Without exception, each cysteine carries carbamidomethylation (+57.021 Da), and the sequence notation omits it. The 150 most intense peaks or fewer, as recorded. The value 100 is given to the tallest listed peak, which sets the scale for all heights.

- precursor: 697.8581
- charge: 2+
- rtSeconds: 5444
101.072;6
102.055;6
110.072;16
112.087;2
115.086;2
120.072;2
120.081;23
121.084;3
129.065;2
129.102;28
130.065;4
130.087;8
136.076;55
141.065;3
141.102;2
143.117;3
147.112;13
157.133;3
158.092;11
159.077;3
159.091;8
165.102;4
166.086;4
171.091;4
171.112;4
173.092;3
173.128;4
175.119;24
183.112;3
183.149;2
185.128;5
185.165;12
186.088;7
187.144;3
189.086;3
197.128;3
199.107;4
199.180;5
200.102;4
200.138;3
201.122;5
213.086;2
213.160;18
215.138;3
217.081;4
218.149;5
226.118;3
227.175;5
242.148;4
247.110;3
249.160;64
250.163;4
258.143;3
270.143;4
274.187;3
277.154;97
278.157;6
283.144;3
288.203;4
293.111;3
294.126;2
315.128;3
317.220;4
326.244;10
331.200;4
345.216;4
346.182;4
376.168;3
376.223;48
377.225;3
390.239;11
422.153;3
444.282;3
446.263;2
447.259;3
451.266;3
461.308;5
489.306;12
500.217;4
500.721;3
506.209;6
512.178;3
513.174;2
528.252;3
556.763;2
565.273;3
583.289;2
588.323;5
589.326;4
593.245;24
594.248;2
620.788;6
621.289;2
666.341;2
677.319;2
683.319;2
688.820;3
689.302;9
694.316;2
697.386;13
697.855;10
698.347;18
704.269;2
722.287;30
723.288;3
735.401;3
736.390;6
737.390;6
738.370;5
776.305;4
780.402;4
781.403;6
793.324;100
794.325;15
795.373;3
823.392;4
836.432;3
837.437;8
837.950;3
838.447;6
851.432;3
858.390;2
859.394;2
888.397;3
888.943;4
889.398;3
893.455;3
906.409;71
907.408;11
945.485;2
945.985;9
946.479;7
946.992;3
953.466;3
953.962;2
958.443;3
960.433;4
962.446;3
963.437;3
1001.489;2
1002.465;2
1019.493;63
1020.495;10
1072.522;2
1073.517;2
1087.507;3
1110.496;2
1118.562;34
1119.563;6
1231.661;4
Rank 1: YLVLIAESCGNR
Chance of being right: 0.99
Formula: C60H99N17O19S
Monoisotopic mass: 1393.7024 Da
Cleavages seen: 9 of 11
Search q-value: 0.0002
Protein match: Striated muscle-specific serine/threonine-protein kinase (Speg, Q62407)
Residues: 3029-3040
Measured neutral mass: 1393.702 Da
Marked peaks:
175.119,y1
346.182,y3
506.209,y4
593.245,y5
722.287,y6
793.324,y7
906.409,y8
1019.493,y9
1118.562,y10
277.154,b2
376.223,b3
489.306,b4
158.092,y1-NH3
776.305,y7-NH3
888.397,y8-H2O
1001.489,y9-H2O
1002.465,y9-NH3
249.160,a2
697.855,prec 2+
157.133,int. IA-CO
185.128,int. IA
185.165,int. LV-CO
189.086,int. ES-CO
199.180,int. LI-CO
213.160,int. LV
217.081,int. ES
227.175,int. LI
326.244,int. LVL
102.055,imm(E)
112.087,imm(R-NH3)
136.076,imm(Y)
250.163,a2 isotope
278.157,b2 isotope
377.225,b3 isotope
594.248,y5 isotope
723.288,y6 isotope
794.325,y7 isotope
907.408,y8 isotope
1020.495,y9 isotope
1119.563,y10 isotope

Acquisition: The origin of the sample is Mus musculus. Experimental condition: genotype: wild type; material: heart; extract: integral membrane fraction (carbonate-extracted); time: adult. Digestion: trypsin.